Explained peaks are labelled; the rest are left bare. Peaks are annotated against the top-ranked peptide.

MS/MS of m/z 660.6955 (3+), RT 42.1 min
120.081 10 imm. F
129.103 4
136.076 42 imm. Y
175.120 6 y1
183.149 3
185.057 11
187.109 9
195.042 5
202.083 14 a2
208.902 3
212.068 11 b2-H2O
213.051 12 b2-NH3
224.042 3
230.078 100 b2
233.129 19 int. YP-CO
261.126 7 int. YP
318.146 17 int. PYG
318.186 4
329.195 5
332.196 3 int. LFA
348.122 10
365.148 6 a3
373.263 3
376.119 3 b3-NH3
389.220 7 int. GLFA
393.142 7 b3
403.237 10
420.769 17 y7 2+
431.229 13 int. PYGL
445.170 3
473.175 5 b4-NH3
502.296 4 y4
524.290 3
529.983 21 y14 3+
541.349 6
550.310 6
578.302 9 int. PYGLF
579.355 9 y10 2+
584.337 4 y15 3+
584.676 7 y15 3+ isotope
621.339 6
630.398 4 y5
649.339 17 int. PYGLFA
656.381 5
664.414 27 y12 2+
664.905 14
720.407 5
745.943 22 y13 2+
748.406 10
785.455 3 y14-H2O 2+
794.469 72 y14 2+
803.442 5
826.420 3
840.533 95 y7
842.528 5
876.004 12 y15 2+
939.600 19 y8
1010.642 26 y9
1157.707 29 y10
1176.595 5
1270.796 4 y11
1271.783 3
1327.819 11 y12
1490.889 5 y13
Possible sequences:
  DNYPYGLFAVPLKEVVR - 99%
Chemical formula: C94H142N22O25 | Explained intensity: 82% | Bond coverage: 12 of 16 | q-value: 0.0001 | Residues the ladder does not order: D1-N2, P11-L12, E14-V16

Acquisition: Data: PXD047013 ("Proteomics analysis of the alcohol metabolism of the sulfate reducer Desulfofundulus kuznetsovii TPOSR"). The origin of the sample is Desulfofundulus sp. TPOSR. Sample details: strain: TPOSR (DSM 110707); genome: GCF_011393055.1; material: cells; treatment: lactate (20 mM) as electron donor; time: mid-exponential phase. Digestion of the proteins employed trypsin. Spectra from Orbitrap Exploris 480, fragmentation method HCD.